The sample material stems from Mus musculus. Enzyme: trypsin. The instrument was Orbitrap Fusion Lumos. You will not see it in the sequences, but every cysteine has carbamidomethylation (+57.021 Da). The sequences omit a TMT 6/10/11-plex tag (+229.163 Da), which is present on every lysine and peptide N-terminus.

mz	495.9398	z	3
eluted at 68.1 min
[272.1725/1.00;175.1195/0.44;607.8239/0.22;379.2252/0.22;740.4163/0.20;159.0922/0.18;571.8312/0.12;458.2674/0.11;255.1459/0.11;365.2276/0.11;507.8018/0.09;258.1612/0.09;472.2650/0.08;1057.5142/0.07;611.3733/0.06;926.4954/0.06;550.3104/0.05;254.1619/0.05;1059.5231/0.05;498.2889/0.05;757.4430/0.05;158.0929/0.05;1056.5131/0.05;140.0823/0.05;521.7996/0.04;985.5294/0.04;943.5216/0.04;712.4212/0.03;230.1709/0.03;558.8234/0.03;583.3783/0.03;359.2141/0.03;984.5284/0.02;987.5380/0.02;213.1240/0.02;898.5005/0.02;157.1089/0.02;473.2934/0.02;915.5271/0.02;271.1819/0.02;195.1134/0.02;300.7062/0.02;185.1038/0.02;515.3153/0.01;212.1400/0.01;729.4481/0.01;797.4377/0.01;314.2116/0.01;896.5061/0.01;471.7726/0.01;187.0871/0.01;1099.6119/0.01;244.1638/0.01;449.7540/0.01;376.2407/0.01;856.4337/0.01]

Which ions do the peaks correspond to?
175.1195: y1; 272.1725: y2; 359.2141: b1; 515.3153: b2; 258.1612: b2²⁺; 757.4430: b4; 379.2252: b4²⁺; 943.5216: b5; 472.2650: b5²⁺; 521.7996: b6²⁺; 1099.6119: b7; 550.3104: b7²⁺; 607.8239: b8²⁺; 157.1089: y1-H2O; 158.0929: y1-NH3; 254.1619: y2-H2O; 255.1459: y2-NH3; 498.2889: b2-NH3; 611.3733: b3-NH3; 740.4163: b4-NH3; 926.4954: b5-NH3; 729.4481: a4; 915.5271: a5; 159.0922: imm W; 230.1709: tag ion

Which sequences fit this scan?
ERIQ(deam)WVGDPR, 85%; alternatively something else, 15%

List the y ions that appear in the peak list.
y1 and y2.

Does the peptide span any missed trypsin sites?
The number of missed sites is 1: after R2.

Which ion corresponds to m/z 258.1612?
The peak at m/z 258.1612 is assigned to b2²⁺, which represents the first 2 residues (ER), charge 2+.

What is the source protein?
Myelin protein P0 (Mpz, P27573), residues 97 to 106.